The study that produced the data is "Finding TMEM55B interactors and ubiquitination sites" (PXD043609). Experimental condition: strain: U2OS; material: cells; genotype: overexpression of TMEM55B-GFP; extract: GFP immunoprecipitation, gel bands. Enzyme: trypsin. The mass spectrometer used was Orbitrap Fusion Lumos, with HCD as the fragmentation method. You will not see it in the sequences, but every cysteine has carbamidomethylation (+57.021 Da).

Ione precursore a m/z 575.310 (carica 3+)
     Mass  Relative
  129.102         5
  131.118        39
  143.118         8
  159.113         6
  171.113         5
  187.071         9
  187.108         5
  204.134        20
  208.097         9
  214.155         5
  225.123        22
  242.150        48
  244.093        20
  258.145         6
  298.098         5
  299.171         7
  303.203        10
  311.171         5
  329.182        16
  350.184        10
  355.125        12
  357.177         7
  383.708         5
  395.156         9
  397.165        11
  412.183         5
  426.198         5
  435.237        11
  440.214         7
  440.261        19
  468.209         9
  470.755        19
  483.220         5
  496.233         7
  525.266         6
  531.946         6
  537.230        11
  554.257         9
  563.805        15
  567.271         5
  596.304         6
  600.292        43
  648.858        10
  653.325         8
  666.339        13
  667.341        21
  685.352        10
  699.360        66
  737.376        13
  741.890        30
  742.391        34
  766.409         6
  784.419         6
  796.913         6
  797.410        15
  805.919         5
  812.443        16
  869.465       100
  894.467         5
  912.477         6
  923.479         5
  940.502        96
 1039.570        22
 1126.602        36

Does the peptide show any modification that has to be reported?
Nope.

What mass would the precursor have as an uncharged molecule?
Neutral mass = 3 × (m/z − 1.00728) = 1722.908 Da.

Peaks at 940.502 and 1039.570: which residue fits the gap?
The gap amounts to 99.068; the matching residue is valine (V) at residue mass 99.068.

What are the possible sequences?
LQGEGLSVAGIVCHVGK
Assignment confidence: 99%

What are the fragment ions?
- y1-18, 129.10
- internal GL-28, 143.12
- internal GL, 171.11
- internal GE, 187.07
- y2-17, 187.11
- y2, 204.13
- a2, 214.16
- b2-17, 225.12
- b2, 242.15
- internal GEG, 244.09
- internal GLS, 258.15
- internal CH, 298.10
- b3, 299.17
- y3, 303.20
- y6^2, 350.18
- internal GEGL, 357.18
- internal VCH, 397.17
- y8^2, 435.24
- y4, 440.26
- b5-17, 468.21
- y9^2, 470.76
- internal VCHV, 496.23
- y11^2, 563.81
- y5, 600.29
- y13^2, 648.86
- b7-18, 667.34
- b7, 685.35
- y6, 699.36
- y15^2, 741.89
- y15^2 M+1, 742.39
- b8-18, 766.41
- b8, 784.42
- y16-18^2, 796.91
- y16-17^2, 797.41
- y16^2, 805.92
- y7, 812.44
- y8, 869.47
- b10-18, 894.47
- b10, 912.48
- y9-17, 923.48
- y9, 940.50
- y10, 1039.57
- y11, 1126.60

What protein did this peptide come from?
Dehydrogenase/reductase SDR family member 2, mitochondrial (DHRS2, Q13268), residues 80 to 96.